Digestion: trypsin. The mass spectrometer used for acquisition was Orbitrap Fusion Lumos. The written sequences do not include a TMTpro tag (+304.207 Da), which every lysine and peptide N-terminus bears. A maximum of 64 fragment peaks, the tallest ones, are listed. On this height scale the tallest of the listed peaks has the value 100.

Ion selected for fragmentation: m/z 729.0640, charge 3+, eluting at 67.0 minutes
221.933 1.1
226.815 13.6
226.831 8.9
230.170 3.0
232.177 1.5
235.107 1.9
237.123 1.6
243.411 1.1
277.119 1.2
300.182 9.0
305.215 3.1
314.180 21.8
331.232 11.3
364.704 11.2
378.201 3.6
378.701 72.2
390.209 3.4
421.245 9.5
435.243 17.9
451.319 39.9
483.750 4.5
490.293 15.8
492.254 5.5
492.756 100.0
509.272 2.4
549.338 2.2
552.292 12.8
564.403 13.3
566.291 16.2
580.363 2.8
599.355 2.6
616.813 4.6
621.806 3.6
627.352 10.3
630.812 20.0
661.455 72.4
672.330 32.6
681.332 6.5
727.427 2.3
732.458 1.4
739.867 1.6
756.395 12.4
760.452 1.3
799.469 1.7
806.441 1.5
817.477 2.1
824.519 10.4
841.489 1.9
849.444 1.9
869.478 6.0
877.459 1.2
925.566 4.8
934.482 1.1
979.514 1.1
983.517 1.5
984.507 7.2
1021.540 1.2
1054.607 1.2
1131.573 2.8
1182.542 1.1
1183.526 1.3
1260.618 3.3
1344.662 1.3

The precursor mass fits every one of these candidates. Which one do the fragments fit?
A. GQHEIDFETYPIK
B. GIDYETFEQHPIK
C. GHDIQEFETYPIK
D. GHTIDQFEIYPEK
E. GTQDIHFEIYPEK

Final answer: A, GQHEIDFETYPIK.

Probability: 0.99
Identified fragments: 451.319 [y1 +K] | 564.403 [y2 +I] | 661.455 [y3 +P] | 331.232 [y3(2+)] | 824.519 [y4 +Y] | 925.566 [y5 +T] | 1054.607 [y6 +E] | 490.293 [b2 +GQ] | 627.352 [b3 +H] | 314.180 [b3(2+)] | 756.395 [b4 +E] | 378.701 [b4(2+)] | 869.478 [b5 +I] | 435.243 [b5(2+)] | 984.507 [b6 +D] | 492.756 [b6(2+)] | 1131.573 [b7 +F] | 566.291 [b7(2+)] | 1260.618 [b8 +E] | 630.812 [b8(2+)] | 681.332 [b9(2+) +T] | 483.750 [b6-18(2+)] | 621.806 [b8-18(2+)] | 672.330 [b9-18(2+)] | 599.355 [a3] | 841.489 [a5] | 277.119 [int. FE] | 305.215 [cleaved tag]